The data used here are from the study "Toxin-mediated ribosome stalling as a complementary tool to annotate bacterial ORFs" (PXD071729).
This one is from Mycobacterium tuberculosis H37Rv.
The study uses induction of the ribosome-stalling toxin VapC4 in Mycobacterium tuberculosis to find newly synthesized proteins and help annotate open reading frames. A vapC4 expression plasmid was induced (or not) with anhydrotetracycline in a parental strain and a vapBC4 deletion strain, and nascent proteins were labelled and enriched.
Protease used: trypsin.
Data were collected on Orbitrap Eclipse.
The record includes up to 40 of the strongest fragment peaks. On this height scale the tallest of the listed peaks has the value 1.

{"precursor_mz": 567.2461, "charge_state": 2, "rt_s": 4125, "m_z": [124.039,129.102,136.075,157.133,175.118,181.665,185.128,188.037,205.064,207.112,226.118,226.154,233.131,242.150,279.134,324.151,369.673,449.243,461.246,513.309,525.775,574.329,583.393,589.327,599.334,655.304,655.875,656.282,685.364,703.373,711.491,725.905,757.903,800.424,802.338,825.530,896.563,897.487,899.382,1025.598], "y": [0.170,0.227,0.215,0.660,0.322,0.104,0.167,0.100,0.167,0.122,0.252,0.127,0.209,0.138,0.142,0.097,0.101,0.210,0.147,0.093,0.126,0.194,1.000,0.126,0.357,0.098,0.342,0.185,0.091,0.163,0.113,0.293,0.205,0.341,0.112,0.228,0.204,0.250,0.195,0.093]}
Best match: YAGWSSC(cam)FR, probability 90%
Modifications: carbamidomethylation on C7
Formula: C51H68N14O14S
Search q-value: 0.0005
Protein: Serine--tRNA ligase (serS, P9WFT7)
Location: 249-257
Protein's organism: Mycobacterium tuberculosis
Precursor neutral mass: 1132.478 Da
Order not shown by the fragments: Y1-A2, G3-W4, S5-F8
Ions assigned: {"Imm-Y": 136.075, "y1": 175.118, "a2": 207.112, "y5": 656.282, "y7": 899.382}
Probably mixed in: M(ox)LWHAM(ox)PPELNTAR, charge 3, m/z 566.94; its peaks: y4 461.246, y5 574.329, b5 655.304, y6 703.373, y7 800.424, b6 802.338